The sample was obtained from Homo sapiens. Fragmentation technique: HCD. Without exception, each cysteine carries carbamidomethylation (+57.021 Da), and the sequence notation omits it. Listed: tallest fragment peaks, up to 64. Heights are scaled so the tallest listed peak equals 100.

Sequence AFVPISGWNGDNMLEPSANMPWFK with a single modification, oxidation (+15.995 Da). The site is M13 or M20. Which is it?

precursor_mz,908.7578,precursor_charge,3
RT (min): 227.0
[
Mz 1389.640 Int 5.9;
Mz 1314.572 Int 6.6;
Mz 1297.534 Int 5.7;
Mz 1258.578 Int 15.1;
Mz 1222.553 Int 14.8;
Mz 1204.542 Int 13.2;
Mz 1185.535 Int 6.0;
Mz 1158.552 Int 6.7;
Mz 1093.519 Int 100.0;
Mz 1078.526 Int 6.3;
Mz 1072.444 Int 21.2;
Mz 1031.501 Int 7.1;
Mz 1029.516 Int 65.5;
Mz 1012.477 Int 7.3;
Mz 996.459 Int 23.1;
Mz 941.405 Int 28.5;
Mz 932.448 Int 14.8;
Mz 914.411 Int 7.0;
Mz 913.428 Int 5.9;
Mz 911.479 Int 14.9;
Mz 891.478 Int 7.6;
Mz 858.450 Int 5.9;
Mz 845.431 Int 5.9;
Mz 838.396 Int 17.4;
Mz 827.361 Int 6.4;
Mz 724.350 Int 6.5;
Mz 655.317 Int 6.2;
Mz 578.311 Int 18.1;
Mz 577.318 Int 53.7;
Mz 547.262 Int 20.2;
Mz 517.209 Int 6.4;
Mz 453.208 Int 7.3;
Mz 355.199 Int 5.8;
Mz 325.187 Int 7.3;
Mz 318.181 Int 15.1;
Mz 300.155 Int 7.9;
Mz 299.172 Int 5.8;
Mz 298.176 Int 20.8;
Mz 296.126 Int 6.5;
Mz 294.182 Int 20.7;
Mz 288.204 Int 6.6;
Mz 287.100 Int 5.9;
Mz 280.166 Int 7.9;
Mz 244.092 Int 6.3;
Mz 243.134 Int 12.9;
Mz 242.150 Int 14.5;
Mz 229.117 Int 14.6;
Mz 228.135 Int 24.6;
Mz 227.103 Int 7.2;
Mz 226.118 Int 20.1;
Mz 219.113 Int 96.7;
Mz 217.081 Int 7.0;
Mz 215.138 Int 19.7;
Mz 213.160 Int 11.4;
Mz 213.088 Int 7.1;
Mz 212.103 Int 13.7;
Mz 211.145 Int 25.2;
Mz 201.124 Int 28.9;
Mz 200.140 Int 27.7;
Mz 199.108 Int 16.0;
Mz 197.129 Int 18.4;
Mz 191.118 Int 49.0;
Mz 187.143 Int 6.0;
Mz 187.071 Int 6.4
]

A fit to y9^2 at 547.262, y8 at 996.459 and y9 at 1093.519 is obtained with M20 and not with M13. Site = M20; peptide = AFVPISGWNGDNMLEPSANM(+15.99)PWFK.

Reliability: 99%
Ion assignments: y2 = 294.182 | y4 = 577.318 | y5 = 724.350 | y6 = 838.396 | y8 = 996.459 | y9 = 1093.519 | y9^2 = 547.262 | y10 = 1222.553 | b2 = 219.113 | b3 = 318.181 | b8 = 858.450 | b10 = 1029.516 | b12 = 1258.578 | b13 = 1389.640 | y7-CH4SO = 845.431 | y10-H2O = 1204.542 | b10-NH3 = 1012.477 | a2 = 191.118 | int. VP = 197.129 | int. EP-CO = 199.108 | int. IS = 201.124 | int. PI = 211.145 | int. LE-CO = 215.138 | int. EP = 227.103 | int. LE = 243.134 | int. PIS-H2O = 280.166 | int. NGD = 287.100 | int. PIS = 298.176 | int. PISG = 355.199 | int. PSANM(+15.99) = 517.209 | int. PISGWN = 655.317